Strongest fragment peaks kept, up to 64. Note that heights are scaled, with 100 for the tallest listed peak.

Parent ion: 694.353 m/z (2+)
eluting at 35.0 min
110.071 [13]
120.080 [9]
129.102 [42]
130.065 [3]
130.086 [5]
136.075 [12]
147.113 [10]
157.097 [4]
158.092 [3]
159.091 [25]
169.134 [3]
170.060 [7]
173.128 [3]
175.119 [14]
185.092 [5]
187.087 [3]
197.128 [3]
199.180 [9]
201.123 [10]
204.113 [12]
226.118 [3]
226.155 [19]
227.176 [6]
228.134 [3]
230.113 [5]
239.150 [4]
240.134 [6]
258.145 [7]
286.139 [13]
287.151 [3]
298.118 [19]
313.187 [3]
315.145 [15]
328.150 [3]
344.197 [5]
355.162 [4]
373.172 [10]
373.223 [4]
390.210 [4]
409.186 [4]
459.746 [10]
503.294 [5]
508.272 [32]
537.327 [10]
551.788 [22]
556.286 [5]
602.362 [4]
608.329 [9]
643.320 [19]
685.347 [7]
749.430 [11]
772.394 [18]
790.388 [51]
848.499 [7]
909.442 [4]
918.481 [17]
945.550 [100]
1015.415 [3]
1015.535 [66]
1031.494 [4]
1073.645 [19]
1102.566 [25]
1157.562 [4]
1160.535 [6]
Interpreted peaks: 1015.54 y8+, 790.39 y6+, 508.27 y8++, 1102.57 y9+, 551.79 y9++, 226.16 int. PK, 643.32 y5+, 918.48 y7+, 175.12 y1+, 286.14 b3+, 136.08 Imm-Y, 459.75 y7++, 201.12 int. IS, 373.17 b4+, 120.08 Imm-F, 608.33 y10++, 685.35 precursor-H2O++, 258.15 a3+, 556.29 y4+, 185.09 int. SP, 355.16 b4-H2O+, 157.10 int. SP-CO, 373.22 int. PKF, 158.09 y1-NH3+, 313.19 int. SPK, 173.13 int. IS-CO
Peptide call: GDISPKFSYAFR - 50% or GDLSPKFSYAFR - 50%
Leucine and isoleucine cannot be told apart here.
Probably mixed in: WQKPVFVLTNR [z=2] - 315.15 b2+, 390.21 y3+, 503.29 y4+, 602.36 y5+, 749.43 y6+, 848.50 y7+, 945.55 y8+, 1073.65 y9+

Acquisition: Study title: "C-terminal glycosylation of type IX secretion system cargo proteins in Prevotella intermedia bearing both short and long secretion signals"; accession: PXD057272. This one is from Prevotella intermedia ATCC 25611 = DSM 20706. Recorded for this sample: strain: ATCC 25611; medium: brain-heart infusion and tryptic soy broth with hemin, vitamin K and cysteine; time: 24 h growth. Proteins were subjected to digestion with trypsin. The mass spectrometer was Orbitrap Fusion Lumos.